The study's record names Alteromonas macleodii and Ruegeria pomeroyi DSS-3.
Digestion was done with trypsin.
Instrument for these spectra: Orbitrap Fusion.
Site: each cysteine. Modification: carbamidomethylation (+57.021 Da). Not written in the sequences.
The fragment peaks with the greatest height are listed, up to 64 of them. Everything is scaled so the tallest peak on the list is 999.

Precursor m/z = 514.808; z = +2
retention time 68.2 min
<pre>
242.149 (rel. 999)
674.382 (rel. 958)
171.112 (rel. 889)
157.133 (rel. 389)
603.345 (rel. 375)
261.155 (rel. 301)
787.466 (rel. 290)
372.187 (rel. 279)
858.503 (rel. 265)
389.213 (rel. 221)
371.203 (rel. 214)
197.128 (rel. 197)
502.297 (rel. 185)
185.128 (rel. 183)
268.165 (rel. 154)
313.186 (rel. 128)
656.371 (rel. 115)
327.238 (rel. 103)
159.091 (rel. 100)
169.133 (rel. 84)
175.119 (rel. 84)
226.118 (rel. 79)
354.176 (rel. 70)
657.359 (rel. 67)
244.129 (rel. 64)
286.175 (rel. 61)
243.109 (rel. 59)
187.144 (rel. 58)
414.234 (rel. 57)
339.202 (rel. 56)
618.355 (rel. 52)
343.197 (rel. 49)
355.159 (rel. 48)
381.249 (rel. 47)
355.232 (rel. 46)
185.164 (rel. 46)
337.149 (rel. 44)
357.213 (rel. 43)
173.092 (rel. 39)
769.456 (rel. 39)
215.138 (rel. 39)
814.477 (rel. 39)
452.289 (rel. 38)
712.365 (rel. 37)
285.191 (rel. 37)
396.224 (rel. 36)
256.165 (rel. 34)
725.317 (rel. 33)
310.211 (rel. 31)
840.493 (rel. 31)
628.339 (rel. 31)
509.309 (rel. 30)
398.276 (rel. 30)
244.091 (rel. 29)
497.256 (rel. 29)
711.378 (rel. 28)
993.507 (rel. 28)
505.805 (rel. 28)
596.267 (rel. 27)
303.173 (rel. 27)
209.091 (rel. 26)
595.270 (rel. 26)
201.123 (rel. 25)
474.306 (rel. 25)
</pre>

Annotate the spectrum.
y_2 +NK at 261.155, y_3 +Q at 389.213, y_4 +I at 502.297, y_5 +T at 603.345, y_6 +A at 674.382, y_7 +I at 787.466, y_8 +A at 858.503, b_2 +GL at 171.112, b_3 +A at 242.149, b_4 +I at 355.232, y_2-NH3 at 244.129, y_3-H2O at 371.203, y_3-NH3 at 372.187, y_6-H2O at 656.371, y_6-NH3 at 657.359, y_7-H2O at 769.456, y_8-H2O at 840.493, b_6-H2O at 509.309, a_4 at 327.238, precursor-H2O++ at 505.805, internal LA-CO at 157.133, internal AT at 173.092, internal LA at 185.128, internal TI-CO at 187.144, internal TI-H2O at 197.128, internal TI at 215.138, internal QN at 243.109, internal AIA at 256.165, internal IAT-H2O at 268.165, internal IAT at 286.175, internal TIQ at 343.197, internal AIAT at 357.213, internal ATIQ at 414.234

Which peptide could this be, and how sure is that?
GLAIATIQNK
Assignment confidence: 0.99

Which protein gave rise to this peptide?
Leucine-binding protein domain-containing protein (SPO0398, Q5LWE4, Ruegeria pomeroyi), residues 365 to 374.

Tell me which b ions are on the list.
b2, b3 and b4.

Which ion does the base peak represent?
What appears at m/z 242.149 is b_3, namely the first 3 residues (GLA), charge 1+.

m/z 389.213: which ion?
It is y_3 at m/z 389.213: the last 3 residues (QNK), charge 1+.